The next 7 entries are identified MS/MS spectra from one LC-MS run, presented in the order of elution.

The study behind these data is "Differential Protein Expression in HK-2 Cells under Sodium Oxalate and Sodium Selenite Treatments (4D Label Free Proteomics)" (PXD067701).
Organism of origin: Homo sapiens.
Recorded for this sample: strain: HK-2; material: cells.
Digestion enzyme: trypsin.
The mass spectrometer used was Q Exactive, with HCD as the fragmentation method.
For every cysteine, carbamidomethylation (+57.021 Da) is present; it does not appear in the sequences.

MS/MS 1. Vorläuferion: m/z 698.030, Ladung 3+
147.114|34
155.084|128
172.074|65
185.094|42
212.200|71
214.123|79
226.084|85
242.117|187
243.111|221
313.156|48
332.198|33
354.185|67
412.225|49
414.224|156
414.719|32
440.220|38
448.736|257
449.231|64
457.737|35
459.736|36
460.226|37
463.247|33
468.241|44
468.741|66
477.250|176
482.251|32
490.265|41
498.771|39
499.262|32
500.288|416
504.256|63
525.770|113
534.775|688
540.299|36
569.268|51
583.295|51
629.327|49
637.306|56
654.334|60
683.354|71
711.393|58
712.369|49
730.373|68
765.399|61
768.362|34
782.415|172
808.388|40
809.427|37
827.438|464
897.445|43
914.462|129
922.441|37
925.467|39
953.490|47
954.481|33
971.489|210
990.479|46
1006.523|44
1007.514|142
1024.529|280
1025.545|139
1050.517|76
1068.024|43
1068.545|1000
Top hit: NQKPSQVNGAPGSPTEPAGQK (prob. 99%)
Modified residues: none
Molecular formula: C87H142N28O32
Calculated mass: 2091.0345 Da
Cleavages seen: 14 of 20
Taxon: Homo sapiens
Labelled peaks:
147.114|34 y1
155.084|128 internal PG
172.074|65 internal NG
185.094|42 internal PS
212.200|71 ?
214.123|79 internal VN
226.084|85 b2-NH3
242.117|187 internal PGS
243.111|221 b2
313.156|48 internal PSQ
332.198|33 y3
354.185|67 b3-NH3
412.225|49 internal PSQV
414.224|156 y8++
414.719|32 ?
440.220|38 b8-NH3++
448.736|257 b8++
449.231|64 y9-NH3++
457.737|35 y9++
459.736|36 ?
460.226|37 ?
463.247|33 ?
468.241|44 b9-H2O++
468.741|66 b9-NH3++
477.250|176 b9++
482.251|32 ?
490.265|41 ?
498.771|39 ?
499.262|32 ?
500.288|416 y5
504.256|63 b10-NH3++
525.770|113 y11-H2O++
534.775|688 y11++
540.299|36 ?
569.268|51 ?
583.295|51 ?
629.327|49 y6
637.306|56 ?
654.334|60 ?
683.354|71 b6
711.393|58 ?
712.369|49 y7-H2O
730.373|68 y7
765.399|61 b7-NH3
768.362|34 ?
782.415|172 b7
808.388|40 ?
809.427|37 y8-H2O
827.438|464 y8
897.445|43 y9-NH3
914.462|129 y9
922.441|37 ?
925.467|39 ?
953.490|47 b9
954.481|33 ?
971.489|210 y10
990.479|46 ?
1006.523|44 b10-H2O
1007.514|142 b10-NH3
1024.529|280 b10
1025.545|139 ?
1050.517|76 y11-H2O
1068.024|43 ?
1068.545|1000 y11

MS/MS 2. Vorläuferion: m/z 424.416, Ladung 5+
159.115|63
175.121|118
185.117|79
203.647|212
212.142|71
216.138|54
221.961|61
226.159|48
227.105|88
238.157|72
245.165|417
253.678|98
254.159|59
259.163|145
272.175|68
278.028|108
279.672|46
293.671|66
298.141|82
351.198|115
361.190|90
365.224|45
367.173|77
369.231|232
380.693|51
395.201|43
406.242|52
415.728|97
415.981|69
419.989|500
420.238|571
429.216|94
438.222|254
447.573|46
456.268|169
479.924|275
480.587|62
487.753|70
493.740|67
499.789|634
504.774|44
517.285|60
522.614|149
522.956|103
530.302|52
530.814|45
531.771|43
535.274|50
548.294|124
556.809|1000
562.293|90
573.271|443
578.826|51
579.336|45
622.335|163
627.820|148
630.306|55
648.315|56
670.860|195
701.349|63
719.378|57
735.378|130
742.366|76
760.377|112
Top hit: GEHVHSLPEASVSSKPDEGR (prob. 90%)
Modified residues: none
Molecular formula: C88H140N28O33
Calculated mass: 2117.0138 Da
Cleavages seen: 9 of 19
Taxon: Homo sapiens
Labelled peaks:
159.115|63 ?
175.121|118 y1
185.117|79 ?
203.647|212 ?
212.142|71 ?
216.138|54 ?
221.961|61 ?
226.159|48 ?
227.105|88 ?
238.157|72 ?
245.165|417 ?
253.678|98 ?
254.159|59 ?
259.163|145 ?
272.175|68 ?
278.028|108 ?
279.672|46 ?
293.671|66 ?
298.141|82 ?
351.198|115 ?
361.190|90 y3
365.224|45 ?
367.173|77 ?
369.231|232 ?
380.693|51 b7++
395.201|43 ?
406.242|52 ?
415.728|97 ?
415.981|69 ?
419.989|500 ?
420.238|571 ?
429.216|94 b8++
438.222|254 y8++
447.573|46 ?
456.268|169 ?
479.924|275 ?
480.587|62 ?
487.753|70 y9++
493.740|67 b9++
499.789|634 ?
504.774|44 ?
517.285|60 ?
522.614|149 ?
522.956|103 ?
530.302|52 ?
530.814|45 ?
531.771|43 ?
535.274|50 ?
548.294|124 ?
556.809|1000 ?
562.293|90 ?
573.271|443 y5
578.826|51 ?
579.336|45 ?
622.335|163 ?
627.820|148 ?
630.306|55 ?
648.315|56 ?
670.860|195 ?
701.349|63 y6
719.378|57 ?
735.378|130 ?
742.366|76 b7-H2O
760.377|112 b7

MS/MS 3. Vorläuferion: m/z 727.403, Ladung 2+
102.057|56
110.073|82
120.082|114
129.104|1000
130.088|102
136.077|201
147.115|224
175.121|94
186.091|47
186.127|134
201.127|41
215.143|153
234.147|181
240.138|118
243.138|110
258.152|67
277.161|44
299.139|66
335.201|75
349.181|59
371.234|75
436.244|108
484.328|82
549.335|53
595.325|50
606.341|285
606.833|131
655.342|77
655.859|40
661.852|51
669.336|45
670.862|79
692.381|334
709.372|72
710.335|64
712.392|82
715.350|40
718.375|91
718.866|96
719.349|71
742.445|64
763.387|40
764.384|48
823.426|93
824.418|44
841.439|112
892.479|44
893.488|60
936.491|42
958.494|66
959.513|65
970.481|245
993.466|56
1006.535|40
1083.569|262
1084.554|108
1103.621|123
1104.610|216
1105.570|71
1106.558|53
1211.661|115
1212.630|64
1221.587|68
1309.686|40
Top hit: IEKLEEYITTSK (prob. 99%)
Modified residues: none
Molecular formula: C65H108N14O23
Calculated mass: 1452.7712 Da
Cleavages seen: 11 of 11
Taxon: Homo sapiens
Labelled peaks:
102.057|56 immonium E
110.073|82 ?
120.082|114 ?
129.104|1000 y1-H2O
130.088|102 y1-NH3
136.077|201 immonium Y
147.115|224 y1
175.121|94 ?
186.091|47 ?
186.127|134 ?
201.127|41 ?
215.143|153 a2
234.147|181 y2
240.138|118 ?
243.138|110 b2
258.152|67 ?
277.161|44 ?
299.139|66 ?
335.201|75 y3
349.181|59 ?
371.234|75 b3
436.244|108 y4
484.328|82 b4
549.335|53 y5
595.325|50 ?
606.341|285 y10++
606.833|131 ?
655.342|77 ?
655.859|40 ?
661.852|51 y11-H2O++
669.336|45 ?
670.862|79 y11++
692.381|334 ?
709.372|72 ?
710.335|64 ?
712.392|82 y6
715.350|40 ?
718.375|91 ?
718.866|96 ?
719.349|71 ?
742.445|64 ?
763.387|40 ?
764.384|48 ?
823.426|93 y7-H2O
824.418|44 y7-NH3
841.439|112 y7
892.479|44 ?
893.488|60 ?
936.491|42 ?
958.494|66 ?
959.513|65 ?
970.481|245 y8
993.466|56 ?
1006.535|40 ?
1083.569|262 y9
1084.554|108 ?
1103.621|123 ?
1104.610|216 ?
1105.570|71 ?
1106.558|53 ?
1211.661|115 y10
1212.630|64 ?
1221.587|68 ?
1309.686|40 ?

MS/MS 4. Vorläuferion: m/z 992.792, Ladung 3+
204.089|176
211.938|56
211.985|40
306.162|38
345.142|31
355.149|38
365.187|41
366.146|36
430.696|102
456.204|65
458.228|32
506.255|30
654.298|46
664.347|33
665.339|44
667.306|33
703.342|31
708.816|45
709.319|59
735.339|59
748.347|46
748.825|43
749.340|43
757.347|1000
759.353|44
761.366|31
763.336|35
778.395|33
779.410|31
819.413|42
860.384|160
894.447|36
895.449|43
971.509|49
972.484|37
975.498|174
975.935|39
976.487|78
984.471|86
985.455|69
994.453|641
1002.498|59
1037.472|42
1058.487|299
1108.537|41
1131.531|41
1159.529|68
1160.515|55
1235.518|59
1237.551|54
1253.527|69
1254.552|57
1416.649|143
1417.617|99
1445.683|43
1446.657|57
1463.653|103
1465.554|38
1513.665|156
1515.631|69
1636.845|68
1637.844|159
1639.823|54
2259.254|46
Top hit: YSLADQTSGDQSPLPPCTPTPPCAEMR (prob. 90%)
Modified residues: only the fixed ones
Molecular formula: C124H194N34O45S3
Calculated mass: 2975.3099 Da
Cleavages seen: 8 of 26
Taxon: Homo sapiens
Labelled peaks:
204.089|176 ?
211.938|56 ?
211.985|40 ?
306.162|38 y2
345.142|31 internal DQT
355.149|38 internal PPC
365.187|41 ?
366.146|36 ?
430.696|102 y7++
456.204|65 ?
458.228|32 ?
506.255|30 ?
654.298|46 internal PPCTPT
664.347|33 ?
665.339|44 ?
667.306|33 ?
703.342|31 ?
708.816|45 y12++
709.319|59 y12++ isotope
735.339|59 ?
748.347|46 y13-H2O++
748.825|43 y13-NH3++
749.340|43 ?
757.347|1000 y13++
759.353|44 ?
761.366|31 b7-H2O
763.336|35 y6
778.395|33 ?
779.410|31 ?
819.413|42 ?
860.384|160 y7
894.447|36 ?
895.449|43 ?
971.509|49 ?
972.484|37 ?
975.498|174 ?
975.935|39 ?
976.487|78 ?
984.471|86 ?
985.455|69 ?
994.453|641 ?
1002.498|59 ?
1037.472|42 ?
1058.487|299 y9
1108.537|41 ?
1131.531|41 ?
1159.529|68 y10
1160.515|55 ?
1235.518|59 b12-H2O
1237.551|54 ?
1253.527|69 b12
1254.552|57 ?
1416.649|143 y12
1417.617|99 ?
1445.683|43 b14-H2O
1446.657|57 b14-NH3
1463.653|103 b14
1465.554|38 ?
1513.665|156 y13
1515.631|69 ?
1636.845|68 ?
1637.844|159 ?
1639.823|54 ?
2259.254|46 ?

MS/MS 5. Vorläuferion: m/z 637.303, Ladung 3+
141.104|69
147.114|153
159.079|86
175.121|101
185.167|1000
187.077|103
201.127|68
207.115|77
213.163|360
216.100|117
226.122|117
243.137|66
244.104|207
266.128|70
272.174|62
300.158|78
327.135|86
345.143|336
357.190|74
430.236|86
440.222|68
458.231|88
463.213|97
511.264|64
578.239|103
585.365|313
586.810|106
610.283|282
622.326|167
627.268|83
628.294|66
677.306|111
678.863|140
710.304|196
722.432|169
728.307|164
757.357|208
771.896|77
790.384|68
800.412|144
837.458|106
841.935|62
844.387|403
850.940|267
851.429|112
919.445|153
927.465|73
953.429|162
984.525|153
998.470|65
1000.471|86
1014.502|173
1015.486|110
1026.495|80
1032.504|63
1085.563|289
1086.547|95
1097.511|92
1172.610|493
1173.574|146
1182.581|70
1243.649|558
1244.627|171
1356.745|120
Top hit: HQETMTPAGLSFFQCR (prob. 99%)
Modified residues: only the fixed ones
Molecular formula: C82H124N24O25S2
Calculated mass: 1908.8611 Da
Cleavages seen: 10 of 15
Taxon: Homo sapiens
Labelled peaks:
141.104|69 ?
147.114|153 ?
159.079|86 ?
175.121|101 y1
185.167|1000 ?
187.077|103 ?
201.127|68 ?
207.115|77 ?
213.163|360 ?
216.100|117 ?
226.122|117 ?
243.137|66 ?
244.104|207 ?
266.128|70 b2
272.174|62 ?
300.158|78 ?
327.135|86 ?
345.143|336 ?
357.190|74 ?
430.236|86 ?
440.222|68 ?
458.231|88 ?
463.213|97 y3
511.264|64 ?
578.239|103 ?
585.365|313 ?
586.810|106 ?
610.283|282 y4
622.326|167 ?
627.268|83 b5
628.294|66 ?
677.306|111 ?
678.863|140 ?
710.304|196 b6-H2O
722.432|169 ?
728.307|164 b6
757.357|208 y5
771.896|77 ?
790.384|68 ?
800.412|144 ?
837.458|106 ?
841.935|62 ?
844.387|403 y6
850.940|267 ?
851.429|112 ?
919.445|153 ?
927.465|73 ?
953.429|162 b9
984.525|153 ?
998.470|65 ?
1000.471|86 ?
1014.502|173 y8
1015.486|110 ?
1026.495|80 ?
1032.504|63 ?
1085.563|289 ?
1086.547|95 ?
1097.511|92 ?
1172.610|493 ?
1173.574|146 ?
1182.581|70 y10
1243.649|558 ?
1244.627|171 ?
1356.745|120 ?

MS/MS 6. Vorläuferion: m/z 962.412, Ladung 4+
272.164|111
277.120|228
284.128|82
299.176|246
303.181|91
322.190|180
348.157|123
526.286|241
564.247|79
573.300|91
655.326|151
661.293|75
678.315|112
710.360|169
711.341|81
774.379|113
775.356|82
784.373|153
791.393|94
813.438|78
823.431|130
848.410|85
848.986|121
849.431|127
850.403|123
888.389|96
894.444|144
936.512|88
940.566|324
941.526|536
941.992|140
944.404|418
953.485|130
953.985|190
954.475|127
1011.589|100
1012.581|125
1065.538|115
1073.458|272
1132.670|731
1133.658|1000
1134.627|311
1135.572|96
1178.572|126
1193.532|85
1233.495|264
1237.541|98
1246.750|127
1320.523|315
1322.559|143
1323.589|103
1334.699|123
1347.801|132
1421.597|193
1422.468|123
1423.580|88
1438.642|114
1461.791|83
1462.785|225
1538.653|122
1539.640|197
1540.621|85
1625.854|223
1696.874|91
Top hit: FEASESPCLECPEHTLPSPEGATSCECEEGFFR (prob. 90%)
Modified residues: only the fixed ones
Molecular formula: C161H236N42O60S4
Calculated mass: 3845.5590 Da
Cleavages seen: 11 of 32
Taxon: Homo sapiens
Labelled peaks:
272.164|111 ?
277.120|228 b2
284.128|82 ?
299.176|246 ?
303.181|91 ?
322.190|180 y2
348.157|123 b3
526.286|241 y4
564.247|79 b5
573.300|91 ?
655.326|151 y5
661.293|75 ?
678.315|112 ?
710.360|169 ?
711.341|81 ?
774.379|113 ?
775.356|82 ?
784.373|153 y6
791.393|94 ?
813.438|78 ?
823.431|130 ?
848.410|85 ?
848.986|121 ?
849.431|127 ?
850.403|123 ?
888.389|96 ?
894.444|144 ?
936.512|88 ?
940.566|324 ?
941.526|536 ?
941.992|140 ?
944.404|418 y7
953.485|130 ?
953.985|190 ?
954.475|127 ?
1011.589|100 ?
1012.581|125 ?
1065.538|115 ?
1073.458|272 y8
1132.670|731 ?
1133.658|1000 ?
1134.627|311 ?
1135.572|96 ?
1178.572|126 ?
1193.532|85 ?
1233.495|264 y9
1237.541|98 ?
1246.750|127 ?
1320.523|315 y10
1322.559|143 ?
1323.589|103 ?
1334.699|123 ?
1347.801|132 ?
1421.597|193 ?
1422.468|123 ?
1423.580|88 ?
1438.642|114 ?
1461.791|83 ?
1462.785|225 ?
1538.653|122 ?
1539.640|197 ?
1540.621|85 ?
1625.854|223 ?
1696.874|91 ?

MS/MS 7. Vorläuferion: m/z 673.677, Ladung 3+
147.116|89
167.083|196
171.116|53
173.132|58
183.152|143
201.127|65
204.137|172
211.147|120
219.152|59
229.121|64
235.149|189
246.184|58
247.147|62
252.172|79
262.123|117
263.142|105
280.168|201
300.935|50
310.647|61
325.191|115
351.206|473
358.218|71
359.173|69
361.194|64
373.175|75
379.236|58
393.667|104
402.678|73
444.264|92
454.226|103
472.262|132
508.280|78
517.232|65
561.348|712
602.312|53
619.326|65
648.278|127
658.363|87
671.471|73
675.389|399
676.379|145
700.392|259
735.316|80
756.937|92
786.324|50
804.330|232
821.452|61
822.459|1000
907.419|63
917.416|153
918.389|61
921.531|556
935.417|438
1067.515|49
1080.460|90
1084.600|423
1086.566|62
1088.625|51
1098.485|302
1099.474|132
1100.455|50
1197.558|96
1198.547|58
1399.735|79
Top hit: DKESGMSSLYVFNPIFGK (prob. 99%)
Modified residues: none
Molecular formula: C92H139N21O28S
Calculated mass: 2017.9819 Da
Cleavages seen: 12 of 17
Taxon: Homo sapiens
Labelled peaks:
147.116|89 y1
167.083|196 ?
171.116|53 ?
173.132|58 internal SL-CO
183.152|143 internal PI-CO
201.127|65 internal SL
204.137|172 y2
211.147|120 internal PI
219.152|59 internal VF-CO
229.121|64 ?
235.149|189 ?
246.184|58 ?
247.147|62 internal VF
252.172|79 ?
262.123|117 internal FN
263.142|105 internal YV
280.168|201 ?
300.935|50 ?
310.647|61 ?
325.191|115 internal NPI
351.206|473 y3
358.218|71 internal PIF
359.173|69 internal FNP
361.194|64 internal VFN
373.175|75 b3
379.236|58 ?
393.667|104 ?
402.678|73 ?
444.264|92 ?
454.226|103 ?
472.262|132 internal FNPI
508.280|78 ?
517.232|65 b5
561.348|712 y5
602.312|53 ?
619.326|65 ?
648.278|127 b6
658.363|87 y6-NH3
671.471|73 ?
675.389|399 y6
676.379|145 ?
700.392|259 ?
735.316|80 b7
756.937|92 ?
786.324|50 ?
804.330|232 b8-H2O
821.452|61 ?
822.459|1000 y7
907.419|63 ?
917.416|153 b9-H2O
918.389|61 b9-NH3
921.531|556 y8
935.417|438 b9
1067.515|49 ?
1080.460|90 ?
1084.600|423 y9
1086.566|62 ?
1088.625|51 ?
1098.485|302 b10
1099.474|132 ?
1100.455|50 ?
1197.558|96 b11
1198.547|58 ?
1399.735|79 ?